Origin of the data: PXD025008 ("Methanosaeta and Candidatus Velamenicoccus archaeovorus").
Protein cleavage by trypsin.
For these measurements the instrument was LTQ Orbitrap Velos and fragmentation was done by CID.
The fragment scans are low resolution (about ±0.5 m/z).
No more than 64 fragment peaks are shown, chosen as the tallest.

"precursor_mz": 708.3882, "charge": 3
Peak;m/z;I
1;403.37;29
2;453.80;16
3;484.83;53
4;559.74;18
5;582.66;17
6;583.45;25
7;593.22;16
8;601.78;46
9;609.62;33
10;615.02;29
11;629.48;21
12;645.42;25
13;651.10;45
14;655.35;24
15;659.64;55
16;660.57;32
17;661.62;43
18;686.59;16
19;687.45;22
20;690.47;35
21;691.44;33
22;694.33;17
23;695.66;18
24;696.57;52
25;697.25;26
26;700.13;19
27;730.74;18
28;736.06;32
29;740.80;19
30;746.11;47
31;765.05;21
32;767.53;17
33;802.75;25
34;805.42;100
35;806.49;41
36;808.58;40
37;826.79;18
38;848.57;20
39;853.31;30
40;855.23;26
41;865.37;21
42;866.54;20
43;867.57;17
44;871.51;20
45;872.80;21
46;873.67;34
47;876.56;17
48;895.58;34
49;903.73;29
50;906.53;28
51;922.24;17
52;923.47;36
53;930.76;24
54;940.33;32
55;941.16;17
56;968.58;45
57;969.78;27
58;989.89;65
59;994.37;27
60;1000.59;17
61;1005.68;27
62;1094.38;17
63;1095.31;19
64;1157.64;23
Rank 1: LGFTTITRVEVTPDLSFAR - 99%
Modified residues: none
Formula: C96H155N25O29
Calculated monoisotopic mass: 2122.1423 Da
Mass error: +0.2 ppm
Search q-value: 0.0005
Order taken from the database: L1-F3, R8-E10, P13-D14, L15-R19
Ion assignments:
mz,ion
403.37,y7(2+)
453.80,y8(2+)
559.74,b10(2+)
593.22,y5
609.62,b11(2+)
659.64,b12(2+)
695.66,y12(2+)
746.11,y13(2+)
802.75,y14(2+)
805.42,y7
806.49,y7 M+1
853.31,y15(2+)
903.73,y16(2+)
906.53,y8
1005.68,y18(2+) or y9